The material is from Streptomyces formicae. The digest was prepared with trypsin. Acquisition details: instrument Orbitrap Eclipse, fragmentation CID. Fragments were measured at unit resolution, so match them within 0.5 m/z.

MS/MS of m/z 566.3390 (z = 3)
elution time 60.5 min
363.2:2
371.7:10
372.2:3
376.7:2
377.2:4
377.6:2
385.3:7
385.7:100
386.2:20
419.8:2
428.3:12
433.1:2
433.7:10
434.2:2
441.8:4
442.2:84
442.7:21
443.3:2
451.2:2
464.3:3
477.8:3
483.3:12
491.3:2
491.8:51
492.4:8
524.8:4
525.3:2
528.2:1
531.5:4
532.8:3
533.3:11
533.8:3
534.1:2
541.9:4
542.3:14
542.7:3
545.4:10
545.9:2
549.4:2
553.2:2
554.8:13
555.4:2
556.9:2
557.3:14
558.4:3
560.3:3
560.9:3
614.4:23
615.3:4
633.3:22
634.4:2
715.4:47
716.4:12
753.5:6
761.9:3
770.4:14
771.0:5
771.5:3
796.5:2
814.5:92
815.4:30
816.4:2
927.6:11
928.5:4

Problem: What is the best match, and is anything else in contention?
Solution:
#1 (tmtpro)-LTNHIVTGPTAIR	secure, 99%

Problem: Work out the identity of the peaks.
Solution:
b(4)++ 385.7
b(5)++ 442.2
y(9)++ 464.3
b(6)++ 491.8
y(10)++ 532.8
b(7)++ 542.3
y(5) 557.3
y(5) isotope 558.4
y(6) 614.4
b(3) 633.3
b(3) isotope 634.4
y(7) 715.4
y(7) isotope 716.4
b(4) 770.4
y(8) 814.5
y(8) isotope 815.4
y(9) 927.6
y(9) isotope 928.5

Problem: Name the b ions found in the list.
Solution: b3, b4, b5, b6 and b7.